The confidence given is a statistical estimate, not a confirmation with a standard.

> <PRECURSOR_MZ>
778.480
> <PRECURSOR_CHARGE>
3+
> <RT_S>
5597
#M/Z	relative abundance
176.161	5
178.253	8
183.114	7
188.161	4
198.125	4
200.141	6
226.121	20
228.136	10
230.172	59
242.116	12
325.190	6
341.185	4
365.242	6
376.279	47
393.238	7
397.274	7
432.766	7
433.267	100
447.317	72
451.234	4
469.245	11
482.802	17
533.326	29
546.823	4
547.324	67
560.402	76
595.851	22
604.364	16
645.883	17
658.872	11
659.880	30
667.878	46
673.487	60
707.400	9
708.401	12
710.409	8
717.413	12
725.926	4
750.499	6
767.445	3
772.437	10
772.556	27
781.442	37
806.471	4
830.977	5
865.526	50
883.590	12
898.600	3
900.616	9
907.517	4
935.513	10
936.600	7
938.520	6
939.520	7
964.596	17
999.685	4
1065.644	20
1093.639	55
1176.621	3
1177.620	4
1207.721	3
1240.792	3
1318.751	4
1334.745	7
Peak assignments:
int QV-CO	200.141
int QV	228.136
cleaved tag	230.172
int P[+15.9949]Q	242.116
int P[+15.9949]QV	341.185
a1	365.242
y1	376.279
b1	393.238
b3^2	433.267
y2	447.317
int P[+15.9949]QVQ	469.245
b4^2	482.802
b5^2	547.324
y3	560.402
b7-H2O^2	658.872
b7^2	667.878
y4	673.487
b8-H2O^2	708.401
b8^2	717.413
b2	750.499
b9-H2O^2	772.437
y5	772.556
b9^2	781.442
b10^2	830.977
b3	865.526
y6-NH3	883.590
y6	900.616
a4	936.600
b4	964.596
y7	999.685
a5	1065.644
b5	1093.639
y9	1240.792
b7	1334.745
Candidates, best first: {"[+229.1629]-YK[+229.1629]DVEP[+15.9949]QVQVILAK[+229.1629]": "50%", "something else": "50%"}
Precursor neutral mass: 2332.418 Da

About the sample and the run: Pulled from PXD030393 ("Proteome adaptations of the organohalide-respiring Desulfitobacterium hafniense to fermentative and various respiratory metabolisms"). The sample analysed here came from Desulfitobacterium hafniense DCB-2. Sample conditions: strain: DCB-2; material: cells; extract: OFF-Gel peptide fraction; fraction: 07. Proteins were cut into peptides with trypsin. The peptide ions were fragmented by HCD; the mass spectrometer was Orbitrap Fusion Lumos.